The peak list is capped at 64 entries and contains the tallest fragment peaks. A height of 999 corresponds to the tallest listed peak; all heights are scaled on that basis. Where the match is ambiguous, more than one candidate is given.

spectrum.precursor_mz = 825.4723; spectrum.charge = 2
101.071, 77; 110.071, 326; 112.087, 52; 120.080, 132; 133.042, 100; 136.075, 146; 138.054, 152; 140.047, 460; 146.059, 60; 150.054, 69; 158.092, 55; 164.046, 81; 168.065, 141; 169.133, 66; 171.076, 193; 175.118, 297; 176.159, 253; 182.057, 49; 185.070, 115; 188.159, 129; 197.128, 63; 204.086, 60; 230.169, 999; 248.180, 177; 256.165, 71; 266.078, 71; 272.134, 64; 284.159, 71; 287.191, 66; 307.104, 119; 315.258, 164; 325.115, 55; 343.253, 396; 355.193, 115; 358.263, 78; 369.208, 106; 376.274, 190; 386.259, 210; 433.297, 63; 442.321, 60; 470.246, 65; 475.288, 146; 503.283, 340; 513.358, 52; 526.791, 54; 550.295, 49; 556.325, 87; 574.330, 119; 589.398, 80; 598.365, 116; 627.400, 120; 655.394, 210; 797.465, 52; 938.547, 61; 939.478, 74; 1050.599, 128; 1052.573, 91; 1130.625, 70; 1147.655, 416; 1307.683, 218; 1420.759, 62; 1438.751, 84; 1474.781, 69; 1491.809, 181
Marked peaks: [(175.118, "y1"), (598.365, "y5"), (1050.599, "y9"), (1147.655, "y10"), (574.330, "y10++"), (1307.683, "y11"), (343.253, "b1"), (503.283, "b2"), (1052.573, "b7"), (158.092, "y1-NH3"), (272.134, "y2-NH3"), (1130.625, "y10-NH3"), (315.258, "a1"), (475.288, "a2"), (550.295, "int PPQNL"), (101.071, "Q immonium"), (112.087, "R-NH3 immonium"), (133.042, "C(cam) immonium"), (230.169, "cleaved tag")]
What it could be:
- [+229.1629]-LC[+57.0215]PPQNLPVINR [0.99]
Modified residues: a TMT 6/10/11-plex tag on the N-terminus and carbamidomethylation on C2
Calculated mass: 1648.9286 Da
Share of listed intensity explained: 43%
Backbone bonds with an ion: 5 of 11
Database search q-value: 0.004
Protein's organism: Nematostella vectensis
Observed mass: 1648.930 Da
Stretches of unproven order: P4-L7, P8-N11

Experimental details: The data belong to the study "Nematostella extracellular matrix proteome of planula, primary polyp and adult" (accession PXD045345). Sample species: Nematostella vectensis. Recorded for this sample: material: decellularized mesoglea (extracellular matrix). The peptides come from proteins digested with trypsin. The measurements were made on Q Exactive.